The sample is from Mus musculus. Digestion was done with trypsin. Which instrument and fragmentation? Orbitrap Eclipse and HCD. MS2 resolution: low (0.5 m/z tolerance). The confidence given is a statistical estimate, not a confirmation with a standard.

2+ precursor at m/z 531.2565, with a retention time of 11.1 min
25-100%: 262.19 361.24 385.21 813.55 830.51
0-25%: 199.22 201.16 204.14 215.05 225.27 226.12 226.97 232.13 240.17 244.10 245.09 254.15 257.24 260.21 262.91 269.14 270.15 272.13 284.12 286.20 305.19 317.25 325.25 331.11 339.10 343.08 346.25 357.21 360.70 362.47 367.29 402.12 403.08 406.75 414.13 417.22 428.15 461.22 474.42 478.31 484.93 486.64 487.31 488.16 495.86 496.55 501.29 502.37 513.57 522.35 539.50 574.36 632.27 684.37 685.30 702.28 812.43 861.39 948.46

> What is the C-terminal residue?
K, lysine.

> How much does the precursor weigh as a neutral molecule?
1060.498 Da, obtained as 2 × (m/z − 1.00728).

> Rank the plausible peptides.
1. AC(cam)QQLDAQK | 99%

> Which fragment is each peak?
204.14 = a2, 215.05 = b2-NH3, 232.13 = b2, 257.24 = y2-H2O, 343.08 = b3-NH3, 346.25 = y3, 461.22 = y4, 495.86 = y8(2+), 574.36 = y5, 684.37 = y6-H2O, 702.28 = y6, 812.43 = y7-H2O, 830.51 = y7

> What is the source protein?
G patch domain-containing protein 11 (Gpatch11, Q3UFS4), residues 168 to 176.

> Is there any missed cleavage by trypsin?
It has none.

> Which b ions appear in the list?
b2.

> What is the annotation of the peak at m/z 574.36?
m/z 574.36 is y5: the last 5 residues (LDAQK), charge 1+.